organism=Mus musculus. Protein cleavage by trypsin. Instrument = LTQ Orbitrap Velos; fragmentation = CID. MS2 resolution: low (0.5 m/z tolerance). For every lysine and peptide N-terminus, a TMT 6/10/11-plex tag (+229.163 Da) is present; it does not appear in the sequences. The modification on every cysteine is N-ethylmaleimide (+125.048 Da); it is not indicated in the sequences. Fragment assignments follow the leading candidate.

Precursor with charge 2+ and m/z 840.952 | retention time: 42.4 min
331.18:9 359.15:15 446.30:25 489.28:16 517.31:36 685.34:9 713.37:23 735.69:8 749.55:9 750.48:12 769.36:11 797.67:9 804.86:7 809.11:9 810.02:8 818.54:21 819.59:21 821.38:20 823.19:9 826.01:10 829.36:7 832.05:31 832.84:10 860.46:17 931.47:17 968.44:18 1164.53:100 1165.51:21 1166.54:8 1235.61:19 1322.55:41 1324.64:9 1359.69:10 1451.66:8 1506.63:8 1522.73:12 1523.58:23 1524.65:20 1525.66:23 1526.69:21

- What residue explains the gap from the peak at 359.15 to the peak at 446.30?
  It works out to 87.15, which fits serine (S) (residue mass 87.03).

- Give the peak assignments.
  - y(6), 750.48
- y(7), 821.38
- y(8), 968.44
- y(10), 1164.53
- y(11), 1235.61
- y(12), 1322.55
- b(1), 359.15
- b(2), 446.30
- b(3), 517.31
- b(5), 713.37
- b(6), 860.46
- b(7), 931.47
- b(11), 1359.69
- b(12), 1506.63
- a(1), 331.18
- a(3), 489.28
- a(5), 685.34
- precursor-H2O 2+, 832.05
- y(10) isotope, 1165.51

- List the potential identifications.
  ESAPVFASNQVFR
Conf.: secure
Competing matches: nothing close

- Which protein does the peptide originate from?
  Nuclear protein MDM1 (Mdm1, Q9D067), residues 206 to 218.

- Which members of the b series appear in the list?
  b1, b2, b3, b5, b6, b7, b11 and b12.

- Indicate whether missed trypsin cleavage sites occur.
  No missed sites.

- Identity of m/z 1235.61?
  m/z 1235.61 is assigned as y(11), that is, the last 11 residues (APVFASNQVFR), charge 1+.